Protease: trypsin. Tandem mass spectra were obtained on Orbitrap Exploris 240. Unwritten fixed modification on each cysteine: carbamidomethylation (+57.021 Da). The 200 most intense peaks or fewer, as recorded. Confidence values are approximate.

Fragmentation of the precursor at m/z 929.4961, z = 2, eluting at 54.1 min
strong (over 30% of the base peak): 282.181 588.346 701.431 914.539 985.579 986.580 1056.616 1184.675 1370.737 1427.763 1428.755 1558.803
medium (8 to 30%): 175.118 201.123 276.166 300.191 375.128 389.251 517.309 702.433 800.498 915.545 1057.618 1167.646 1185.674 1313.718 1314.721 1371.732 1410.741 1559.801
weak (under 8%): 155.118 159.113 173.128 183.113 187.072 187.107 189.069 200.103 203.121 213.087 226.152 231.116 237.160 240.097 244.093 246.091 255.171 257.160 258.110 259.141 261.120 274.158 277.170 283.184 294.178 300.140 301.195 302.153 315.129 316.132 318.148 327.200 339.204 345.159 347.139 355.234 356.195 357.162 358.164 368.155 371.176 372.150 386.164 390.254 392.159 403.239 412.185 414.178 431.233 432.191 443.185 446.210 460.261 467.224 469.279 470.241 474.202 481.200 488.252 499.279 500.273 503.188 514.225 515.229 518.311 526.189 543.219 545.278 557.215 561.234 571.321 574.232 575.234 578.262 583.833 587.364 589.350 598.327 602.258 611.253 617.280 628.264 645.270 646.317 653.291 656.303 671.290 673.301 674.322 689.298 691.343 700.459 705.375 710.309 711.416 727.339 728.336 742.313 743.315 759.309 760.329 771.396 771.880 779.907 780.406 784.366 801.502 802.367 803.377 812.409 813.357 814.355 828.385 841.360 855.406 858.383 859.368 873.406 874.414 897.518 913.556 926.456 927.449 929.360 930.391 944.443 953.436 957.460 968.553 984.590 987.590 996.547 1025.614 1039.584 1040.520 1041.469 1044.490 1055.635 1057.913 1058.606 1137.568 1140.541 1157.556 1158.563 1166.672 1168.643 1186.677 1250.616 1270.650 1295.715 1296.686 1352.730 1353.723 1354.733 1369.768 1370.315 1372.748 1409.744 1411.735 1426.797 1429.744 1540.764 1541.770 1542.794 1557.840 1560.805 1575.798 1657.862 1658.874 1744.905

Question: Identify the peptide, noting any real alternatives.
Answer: ISVMGGEQAANVLAQITR
Match probability: 0.99

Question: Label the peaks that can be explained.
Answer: int. SV-CO = 159.113 | a2 = 173.128 | y1 = 175.118 | b2-H2O = 183.113 | int. GE = 187.072 | int. SV = 187.107 | int. MG = 189.069 | int. QA = 200.103 | b2 = 201.123 | int. VM-CO = 203.121 | int. VM = 231.116 | int. EQ-H2O = 240.097 | int. GGE = 244.093 | int. MGG = 246.091 | int. EQ = 258.110 | y2-NH3 = 259.141 | y2 = 276.166 | y2 M+1 = 277.170 | b3-H2O = 282.181 | b3-H2O M+1 = 283.184 | int. SVM-H2O = 300.140 | b3 = 300.191 | b3 M+1 = 301.195 | int. GEQ = 315.129 | int. SVM = 318.148 | int. NVL = 327.200 | int. VMGG = 345.159 | int. AANV = 356.195 | int. GGEQ = 372.150 | int. GEQA = 386.164 | y3 = 389.251 | y3 M+1 = 390.254 | a4 = 403.239 | b4 = 431.233 | a5 = 460.261 | b5-H2O = 470.241 | b5 = 488.252 | y4 = 517.309 | y4 M+1 = 518.311 | b6 = 545.278 | y5-NH3 = 571.321 | y11-H2O^2+ = 583.833 | y5 = 588.346 | y5 M+1 = 589.350 | b7-H2O = 656.303 | b7 = 674.322 | y6 = 701.431 | y6 M+1 = 702.433 | y14-H2O^2+ = 705.375 | y15-NH3^2+ = 771.396 | y15^2+ = 779.907 | y15^2+ M+1 = 780.406 | b8-H2O = 784.366 | y7 = 800.498 | y7 M+1 = 801.502 | b9-H2O = 855.406 | b9 = 873.406 | b9 M+1 = 874.414 | y8-NH3 = 897.518 | y8 = 914.539 | y8 M+1 = 915.545 | b10 = 944.443 | y9-NH3 = 968.553 | y9 = 985.579 | y9 M+1 = 986.580 | y9 M+2 = 987.590 | y10-NH3 = 1039.584 | b11-NH3 = 1041.469 | y10 = 1056.616 | y10 M+1 = 1057.618 | b12-NH3 = 1140.541 | b12 = 1157.556 | b12 M+1 = 1158.563 | y11-H2O = 1166.672 | y11-NH3 = 1167.646 | y11-NH3 M+1 = 1168.643 | y11 = 1184.675 | y11 M+1 = 1185.674 | y11 M+2 = 1186.677 | b13 = 1270.650 | y12-H2O = 1295.715 | y12-NH3 = 1296.686 | y12 = 1313.718 | y12 M+1 = 1314.721 | y13-H2O = 1352.730 | y13-NH3 = 1353.723 | y13-NH3 M+1 = 1354.733 | y13 = 1370.737 | y13 M+1 = 1371.732 | y14-H2O = 1409.744 | y14-NH3 = 1410.741 | y14-NH3 M+1 = 1411.735 | y14 = 1427.763 | y14 M+1 = 1428.755 | y15-NH3 = 1541.770 | y15 = 1558.803 | y15 M+1 = 1559.801 | y15 M+2 = 1560.805 | y16 = 1657.862 | y16 M+1 = 1658.874 | y17 = 1744.905

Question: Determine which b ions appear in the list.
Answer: b2, b3, b4, b5, b6, b7, b9, b10, b12 and b13.

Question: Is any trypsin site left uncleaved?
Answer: No missed sites.

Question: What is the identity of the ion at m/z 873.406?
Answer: It is b9 at m/z 873.406: the first 9 residues (ISVMGGEQA), charge 1+.

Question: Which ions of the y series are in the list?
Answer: y1, y2, y3, y4, y5, y6, y7, y8, y9, y10, y11, y12, y13, y14, y15, y16 and y17.